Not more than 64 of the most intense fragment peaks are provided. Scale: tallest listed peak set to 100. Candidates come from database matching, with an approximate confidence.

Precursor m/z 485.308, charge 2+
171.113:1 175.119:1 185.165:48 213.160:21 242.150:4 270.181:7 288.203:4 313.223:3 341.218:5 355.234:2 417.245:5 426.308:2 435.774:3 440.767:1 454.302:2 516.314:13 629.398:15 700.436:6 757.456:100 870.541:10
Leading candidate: VLGALVELR (0.99)
Calculated monoisotopic mass: 968.6019 Da
Matched intensity: 100%
Order not shown by the fragments: none
Fragment annotation:
171.113 1 int(LG)
175.119 1 y1
185.165 48 a2
213.160 21 b2
242.150 4 int(LGA)
270.181 7 b3
288.203 4 y2
313.223 3 a4
341.218 5 b4
355.234 2 int(LGAL)
417.245 5 y3
426.308 2 a5
435.774 3 y8^2+
440.767 1 unassigned
454.302 2 b5
516.314 13 y4
629.398 15 y5
700.436 6 y6
757.456 100 y7
870.541 10 y8

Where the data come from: The sample: run type: standard. The fragments were produced by HCD. The sample consists of synthetic peptides.